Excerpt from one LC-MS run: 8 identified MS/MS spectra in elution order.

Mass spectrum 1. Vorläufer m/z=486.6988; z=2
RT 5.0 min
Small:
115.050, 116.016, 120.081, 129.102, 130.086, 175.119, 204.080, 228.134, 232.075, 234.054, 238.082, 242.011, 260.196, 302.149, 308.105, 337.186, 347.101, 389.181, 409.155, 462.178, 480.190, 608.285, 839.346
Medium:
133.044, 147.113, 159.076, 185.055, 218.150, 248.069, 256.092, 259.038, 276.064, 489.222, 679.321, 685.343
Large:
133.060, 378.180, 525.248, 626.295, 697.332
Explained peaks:
- F immonium, 120.081
- y1-H2O+, 129.102
- y1-NH3+, 130.086
- C(cam) immonium, 133.044
- y1+, 147.113
- int. C(+57.02)A-CO, 204.080
- y2+, 218.150
- int. C(+57.02)A, 232.075
- a2+, 248.069
- b2+, 276.064
- int. FC(+57.02), 308.105
- b3+, 347.101
- y3+, 378.180
- int. TFC(+57.02), 409.155
- int. C(+57.02)ATF, 480.190
- y4+, 525.248
- y5-H2O+, 608.285
- y5+, 626.295
- y6-H2O+, 679.321
- y6+, 697.332
- y7-H2O+, 839.346
Matches:
  DC(+57.02)ATFC(+57.02)AK (0.99)

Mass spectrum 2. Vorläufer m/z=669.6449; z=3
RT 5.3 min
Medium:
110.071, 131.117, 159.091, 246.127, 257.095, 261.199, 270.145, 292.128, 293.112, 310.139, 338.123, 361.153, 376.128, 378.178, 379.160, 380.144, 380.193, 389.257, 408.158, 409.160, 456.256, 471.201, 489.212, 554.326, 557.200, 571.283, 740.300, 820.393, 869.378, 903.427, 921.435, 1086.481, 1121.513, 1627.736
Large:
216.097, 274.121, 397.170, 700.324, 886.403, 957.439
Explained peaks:
- H immonium, 110.071
- W immonium, 159.091
- int. PTA, 270.145
- b3+, 380.193
- y4+, 456.256
- y5+, 571.283
- y6+, 700.324
- b8+, 820.393
- y7-NH3+, 869.378
- y7+, 886.403
- b9-H2O+, 903.427
- b9+, 921.435
- y8+, 957.439
- y9+, 1086.481
- b11+, 1121.513
- y15+, 1627.736
Matches:
  IEHPTAGNTEAWEDTHAK (0.90)

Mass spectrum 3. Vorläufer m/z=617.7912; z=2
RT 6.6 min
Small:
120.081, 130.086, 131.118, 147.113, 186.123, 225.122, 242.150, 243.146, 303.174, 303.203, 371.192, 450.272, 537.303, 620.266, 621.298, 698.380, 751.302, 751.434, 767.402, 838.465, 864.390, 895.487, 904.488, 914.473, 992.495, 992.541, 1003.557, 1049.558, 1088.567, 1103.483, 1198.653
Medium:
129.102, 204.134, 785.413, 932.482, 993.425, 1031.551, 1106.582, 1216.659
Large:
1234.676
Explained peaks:
- b2-NH3+, 225.122
- b2+, 242.150
- y2+, 303.174
- b3+, 371.192
- y5+, 620.266
- y6+, 751.302
- y7+, 864.390
- y8+, 993.425
- y9-H2O+, 1103.483
Matches:
  IQELMSDDQR (0.90)

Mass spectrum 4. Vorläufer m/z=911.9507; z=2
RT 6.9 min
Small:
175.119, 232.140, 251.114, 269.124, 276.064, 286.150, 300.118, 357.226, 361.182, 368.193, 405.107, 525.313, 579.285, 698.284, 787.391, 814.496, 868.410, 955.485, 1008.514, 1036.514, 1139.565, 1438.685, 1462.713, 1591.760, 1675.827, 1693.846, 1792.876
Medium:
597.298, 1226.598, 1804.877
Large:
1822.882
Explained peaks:
- y1+, 175.119
- y2+, 232.140
- b2-NH3+, 269.124
- b2+, 286.150
- int. PDS, 300.118
- a3+, 357.226
- y3+, 361.182
- b3-NH3+, 368.193
- b5-H2O+, 579.285
- b5+, 597.298
- y7+, 787.391
- b8+, 868.410
- y9+, 955.485
- y11+, 1139.565
- y12+, 1226.598
- y14+, 1438.685
- b14+, 1462.713
- b15+, 1591.760
- y16-H2O+, 1675.827
- y16+, 1693.846
- precursor+, 1822.882
Matches:
  ERVPDSPSPAPSLEEGR (0.99)

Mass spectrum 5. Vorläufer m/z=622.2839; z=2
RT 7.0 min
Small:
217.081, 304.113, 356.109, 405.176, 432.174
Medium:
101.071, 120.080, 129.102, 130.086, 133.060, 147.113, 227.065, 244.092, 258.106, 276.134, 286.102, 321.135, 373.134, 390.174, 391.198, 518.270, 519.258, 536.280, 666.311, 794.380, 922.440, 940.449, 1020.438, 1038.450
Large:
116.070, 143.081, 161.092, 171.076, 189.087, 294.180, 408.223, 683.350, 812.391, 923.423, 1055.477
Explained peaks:
- Q immonium, 101.071
- F immonium, 120.080
- y1-H2O+, 129.102
- y1-NH3+, 130.086
- y1+, 147.113
- a2+, 161.092
- b2-H2O+, 171.076
- b2+, 189.087
- int. TD, 217.081
- int. DQ, 244.092
- int. QE, 258.106
- int. FQ, 276.134
- b3-H2O+, 286.102
- y2+, 294.180
- b3+, 304.113
- int. DQE, 373.134
- int. FQN, 390.174
- y3-NH3+, 391.198
- int. QEF, 405.176
- y3+, 408.223
- b4+, 432.174
- y4-H2O+, 518.270
- y4-NH3+, 519.258
- y4+, 536.280
- y5+, 683.350
- y6-H2O+, 794.380
- y6+, 812.391
- y7-H2O+, 922.440
- y7-NH3+, 923.423
- y7+, 940.449
- y8-NH3+, 1038.450
- y8+, 1055.477
Matches:
  STDQEFQNFK (0.99)

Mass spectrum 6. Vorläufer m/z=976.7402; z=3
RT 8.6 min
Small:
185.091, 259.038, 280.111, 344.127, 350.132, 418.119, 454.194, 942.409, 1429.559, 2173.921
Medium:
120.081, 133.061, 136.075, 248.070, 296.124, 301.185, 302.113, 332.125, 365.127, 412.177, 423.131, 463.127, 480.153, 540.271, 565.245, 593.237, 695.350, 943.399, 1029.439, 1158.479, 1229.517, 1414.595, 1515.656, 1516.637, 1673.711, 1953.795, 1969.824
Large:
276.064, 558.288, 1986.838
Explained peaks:
- F immonium, 120.081
- Y immonium, 136.075
- int. PS, 185.091
- a2+, 248.070
- b2+, 276.064
- int. YGE-H2O, 332.125
- int. YGE, 350.132
- int. C(+57.02)FG, 365.127
- b3+, 423.131
- b4+, 480.153
- y5-H2O+, 540.271
- y5+, 558.288
- a5+, 565.245
- b5+, 593.237
- y6+, 695.350
- y8+, 942.409
- y9+, 1029.439
- y10+, 1158.479
- y11+, 1229.517
- y13+, 1414.595
- y14+, 1515.656
- y16+, 1673.711
- y19-NH3+, 1969.824
Matches:
  DC(+57.02)FGLYGEPSEGTTGQAESSC(+57.02)HPGEQK (0.99)

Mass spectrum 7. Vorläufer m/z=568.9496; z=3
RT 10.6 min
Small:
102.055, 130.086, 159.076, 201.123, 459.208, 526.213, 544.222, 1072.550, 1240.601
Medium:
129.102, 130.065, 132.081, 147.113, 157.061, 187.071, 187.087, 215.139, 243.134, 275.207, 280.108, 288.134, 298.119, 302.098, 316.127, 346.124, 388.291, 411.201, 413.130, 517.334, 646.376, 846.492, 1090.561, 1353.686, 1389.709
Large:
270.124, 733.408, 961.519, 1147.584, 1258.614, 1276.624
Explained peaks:
- a1+, 102.055
- y1-H2O+, 129.102
- y1-NH3+, 130.086
- y1+, 147.113
- int. EG-CO, 159.076
- int. EG, 187.071
- int. LS, 201.123
- int. LE-CO, 215.139
- int. LE, 243.134
- y2+, 275.207
- a2+, 288.134
- b2-H2O+, 298.119
- int. GED, 302.098
- b2+, 316.127
- int. SEE, 346.124
- y3+, 388.291
- b3-H2O+, 411.201
- int. LSEE, 459.208
- y4+, 517.334
- y5+, 646.376
- y6+, 733.408
- y7+, 846.492
- y8+, 961.519
- y9-H2O+, 1072.550
- y9+, 1090.561
- y10+, 1147.584
- y11-H2O+, 1258.614
- y11+, 1276.624
- y12+, 1389.709
Matches:
  EWLEGEDLSEELKK (0.99)

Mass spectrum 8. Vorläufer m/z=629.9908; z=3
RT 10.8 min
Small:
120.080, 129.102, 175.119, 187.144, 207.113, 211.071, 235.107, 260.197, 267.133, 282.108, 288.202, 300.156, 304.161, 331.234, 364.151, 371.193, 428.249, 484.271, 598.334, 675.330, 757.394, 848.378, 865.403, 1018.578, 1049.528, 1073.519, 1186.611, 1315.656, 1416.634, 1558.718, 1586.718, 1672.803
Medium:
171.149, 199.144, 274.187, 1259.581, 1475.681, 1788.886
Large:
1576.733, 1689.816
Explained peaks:
- a2+, 171.149
- y1+, 175.119
- b2+, 199.144
- y2+, 274.187
- int. AEV, 300.156
- y6+, 757.394
- y8+, 1073.519
- y9+, 1186.611
- y10+, 1315.656
- y11+, 1475.681
- y12-H2O+, 1558.718
- y12+, 1576.733
- y13-NH3+, 1672.803
- y13+, 1689.816
- y14+, 1788.886
Matches:
  VVLTC(+57.02)ELC(+57.02)RPWAEVR (0.99)

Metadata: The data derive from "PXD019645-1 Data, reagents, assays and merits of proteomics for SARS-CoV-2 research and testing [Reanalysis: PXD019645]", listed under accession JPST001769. Proteolysis was carried out with trypsin. The instrument used was Orbitrap Fusion Lumos.